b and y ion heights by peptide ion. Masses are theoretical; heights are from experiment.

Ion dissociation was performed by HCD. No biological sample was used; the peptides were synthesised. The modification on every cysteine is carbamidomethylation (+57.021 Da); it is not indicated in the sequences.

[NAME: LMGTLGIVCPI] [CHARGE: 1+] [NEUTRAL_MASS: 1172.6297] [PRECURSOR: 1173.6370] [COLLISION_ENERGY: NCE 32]
peak_mz	RelativeIntensity	assignment
229.155	100	y2+
389.185	70	y3+
403.201	21	b4+
573.307	55	b6+
686.391	22	b7+
$$$$

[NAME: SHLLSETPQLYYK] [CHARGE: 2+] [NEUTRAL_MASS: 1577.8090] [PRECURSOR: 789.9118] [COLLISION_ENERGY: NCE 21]
peak_mz	RelativeIntensity	assignment
147.113	8	y1+
225.098	89	b2+
310.176	22	y2+
338.182	100	b3+
451.266	64	b4+
473.239	18	y3+
538.298	20	b5+
586.324	3	y4+
635.327	5	b11++
667.341	23	b6+
716.859	2	b12++
746.396	13	y12++
768.389	35	b7+
811.435	45	y6+
912.483	30	y7+
1041.525	27	y8+
1106.584	14	b10+
1128.557	83	y9+
1241.641	68	y10+
1269.647	18	b11+
1354.725	51	y11+
$$$$

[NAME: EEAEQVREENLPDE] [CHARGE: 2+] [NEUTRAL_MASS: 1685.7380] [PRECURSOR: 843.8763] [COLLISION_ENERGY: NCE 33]
peak_mz	RelativeIntensity	assignment
148.060	2	y1+
259.092	7	b2+
263.087	17	y2+
330.130	2	b3+
360.140	100	y3+
421.704	1	b7++
459.172	1	b4+
473.224	5	y4+
486.225	1	b8++
550.746	1	b9++
587.231	1	b5+
607.768	1	b10++
664.310	1	b11++
686.299	1	b6+
842.400	2	b7+
971.443	1	b8+
1001.453	4	y8+
1100.485	6	b9+
1100.522	6	y9+
1214.528	13	b10+
1228.580	2	y10+
1327.612	18	b11+
1357.623	1	y11+
1428.660	2	y12+
1539.692	1	b13+
$$$$

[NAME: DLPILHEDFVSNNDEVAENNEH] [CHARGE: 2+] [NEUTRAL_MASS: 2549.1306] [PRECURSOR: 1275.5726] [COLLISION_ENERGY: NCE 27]
peak_mz	RelativeIntensity	assignment
156.077	46	y1+
229.118	4	b2+
285.119	13	y2+
326.171	24	b3+
399.162	18	y3+
439.255	31	b4+
513.205	43	y4+
552.339	18	b5+
642.248	31	y5+
689.398	29	b6+
713.285	67	y6+
812.353	22	y7+
818.441	29	b7+
869.900	2	b15++
933.468	27	b8+
941.396	21	y8+
954.952	2	b17++
999.907	42	y17++
1056.423	43	y9+
1056.449	43	y18++
1080.536	23	b9+
1161.517	100	y20++
1170.466	10	y10+
1179.604	42	b10+
1198.038	5	b21++
1218.059	37	y21++
1284.509	7	y11+
1371.541	25	y12+
1380.679	2	b12+
1470.609	5	y13+
$$$$

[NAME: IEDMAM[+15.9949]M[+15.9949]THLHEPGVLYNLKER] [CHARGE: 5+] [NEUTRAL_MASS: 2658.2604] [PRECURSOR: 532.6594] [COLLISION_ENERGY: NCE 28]
peak_mz	RelativeIntensity	assignment
175.119	9	y1+
243.134	63	b2+
273.174	4	y4++
304.162	6	y2+
330.195	5	y5++
358.161	12	b3+
396.896	74	y10+++
411.727	16	y6++
432.257	13	y3+
468.269	22	y7++
485.597	11	y12+++
491.205	6	b12+++
517.803	4	y8++
523.291	8	y13+++
545.341	9	y4+
546.314	18	y9++
568.978	8	y14+++
594.840	100	y10++
602.660	17	y15+++
651.672	19	y16+++
659.383	22	y5+
671.783	5	b11++
700.684	32	y17+++
724.363	72	y18+++
727.891	6	y12++
736.304	7	b12++
768.043	12	y19+++
822.447	20	y6+
862.876	4	b15++
935.531	10	y7+
1188.674	5	y10+
$$$$

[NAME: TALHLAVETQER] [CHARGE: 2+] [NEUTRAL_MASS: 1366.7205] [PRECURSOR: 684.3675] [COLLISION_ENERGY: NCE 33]
peak_mz	RelativeIntensity	assignment
173.092	34	b2+
175.119	27	y1+
286.176	5	b3+
423.235	60	b4+
432.220	4	y3+
533.268	26	y4+
536.319	27	b5+
541.783	27	y9++
607.356	13	b6+
662.310	21	y5+
706.425	5	b7+
761.379	32	y6+
832.416	100	y7+
945.500	58	y8+
1082.559	11	y9+
$$$$

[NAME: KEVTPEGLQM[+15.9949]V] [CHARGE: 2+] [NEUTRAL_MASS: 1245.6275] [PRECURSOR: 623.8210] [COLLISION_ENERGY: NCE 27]
peak_mz	RelativeIntensity	assignment
265.122	96	y2+
357.213	29	b3+
393.180	28	y3+
427.735	15	b8++
458.261	69	b4+
491.764	22	b9++
565.282	64	b10++
684.356	22	b6+
741.378	24	b7+
789.381	88	y7+
854.462	63	b8+
890.429	17	y8+
982.520	100	b9+
$$$$

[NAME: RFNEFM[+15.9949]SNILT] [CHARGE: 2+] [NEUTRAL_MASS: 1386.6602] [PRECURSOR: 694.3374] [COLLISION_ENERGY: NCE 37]
peak_mz	RelativeIntensity	assignment
120.066	10	y1+
233.150	32	y2+
304.177	5	b2+
347.669	25	b5++
418.220	15	b3+
421.187	39	b6++
464.703	6	b7++
521.724	1	b8++
547.262	88	b4+
578.266	15	b9++
694.331	100	b5+
841.366	50	b6+
928.398	17	b7+
1042.441	91	b8+
1155.525	17	b9+
$$$$

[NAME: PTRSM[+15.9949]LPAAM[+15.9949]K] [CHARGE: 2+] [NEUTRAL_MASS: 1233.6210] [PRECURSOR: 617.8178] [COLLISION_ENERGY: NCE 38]
peak_mz	RelativeIntensity	assignment
147.113	100	y1+
294.148	61	y2+
351.684	38	b6++
355.209	12	b3+
365.185	12	y3+
400.210	38	b7++
435.729	52	b8++
436.222	19	y4+
471.247	36	b9++
533.275	16	y5+
589.276	17	b5+
702.360	65	b6+
870.450	36	b8+
941.487	72	b9+
$$$$